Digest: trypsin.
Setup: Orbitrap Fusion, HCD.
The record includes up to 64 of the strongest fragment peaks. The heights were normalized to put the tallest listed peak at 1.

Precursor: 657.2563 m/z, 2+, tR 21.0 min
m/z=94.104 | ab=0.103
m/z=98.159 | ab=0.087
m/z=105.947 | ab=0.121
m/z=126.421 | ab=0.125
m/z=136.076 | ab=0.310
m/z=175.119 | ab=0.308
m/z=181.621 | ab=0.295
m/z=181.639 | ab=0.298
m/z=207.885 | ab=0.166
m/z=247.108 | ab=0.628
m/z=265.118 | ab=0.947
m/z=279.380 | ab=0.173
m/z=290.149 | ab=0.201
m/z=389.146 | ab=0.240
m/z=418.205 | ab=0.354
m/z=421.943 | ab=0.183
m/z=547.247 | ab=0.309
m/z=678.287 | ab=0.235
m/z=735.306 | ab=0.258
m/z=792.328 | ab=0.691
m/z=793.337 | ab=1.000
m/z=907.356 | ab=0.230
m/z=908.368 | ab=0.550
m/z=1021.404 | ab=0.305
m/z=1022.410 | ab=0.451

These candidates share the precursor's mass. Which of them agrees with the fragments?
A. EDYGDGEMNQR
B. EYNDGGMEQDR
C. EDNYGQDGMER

Answer B: EYNDGGMEQDR. Totals of matched b and y ions: 1 for A, 9 for B and 3 for C.

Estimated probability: 0.99
Ion assignments:
265.118: a2
792.328: y7
418.205: y3
136.076: immonium Y
547.247: y4
175.119: y1
1021.404: y9
735.306: y6
389.146: b3-H2O
678.287: y5
907.356: y8
290.149: y2